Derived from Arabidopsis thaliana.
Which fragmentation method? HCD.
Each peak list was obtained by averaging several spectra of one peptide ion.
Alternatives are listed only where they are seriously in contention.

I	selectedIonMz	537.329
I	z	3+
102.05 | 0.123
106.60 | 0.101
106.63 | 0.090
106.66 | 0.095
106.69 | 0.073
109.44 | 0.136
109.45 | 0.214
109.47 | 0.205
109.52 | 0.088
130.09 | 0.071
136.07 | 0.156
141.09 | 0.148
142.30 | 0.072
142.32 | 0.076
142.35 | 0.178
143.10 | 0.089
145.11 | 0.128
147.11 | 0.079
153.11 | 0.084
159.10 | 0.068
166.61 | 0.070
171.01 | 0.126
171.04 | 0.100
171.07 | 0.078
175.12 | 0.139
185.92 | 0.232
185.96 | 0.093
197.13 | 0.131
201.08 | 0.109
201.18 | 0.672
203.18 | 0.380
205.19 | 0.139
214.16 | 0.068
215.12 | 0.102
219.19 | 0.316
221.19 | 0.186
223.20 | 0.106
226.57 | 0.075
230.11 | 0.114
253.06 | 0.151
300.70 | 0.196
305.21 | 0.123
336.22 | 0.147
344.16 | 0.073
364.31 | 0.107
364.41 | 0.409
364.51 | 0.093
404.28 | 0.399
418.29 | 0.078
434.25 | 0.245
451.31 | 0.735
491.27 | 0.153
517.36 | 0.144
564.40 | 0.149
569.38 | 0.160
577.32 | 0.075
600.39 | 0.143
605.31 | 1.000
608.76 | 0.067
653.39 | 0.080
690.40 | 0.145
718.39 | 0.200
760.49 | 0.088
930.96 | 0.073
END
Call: [iTRAQ8plex]-EGNIVTQIK[iTRAQ8plex] (confidence 99%)
Modified residues: an iTRAQ 8-plex tag on the N-terminus and an iTRAQ 8-plex tag on K9
Chemical formula: C57[13C]14H124N18[15N]2O21
Theoretical neutral mass: 1608.9660 Da
Bonds covered: 6 of 8
Protein match: Large ribosomal subunit protein uL3c (RPL3A, Q9SKX4)
Organism: Arabidopsis thaliana
Stretches of unproven order: V5-Q7
Fragment assignments: y_1 = 451.31 | y_2 = 564.40 | b_1 = 434.25 | b_2 = 491.27 | b_3 = 605.31 | b_4 = 718.39 | a_3 = 577.32 | a_4 = 690.40 | imm E = 102.05 | intact tag = 305.21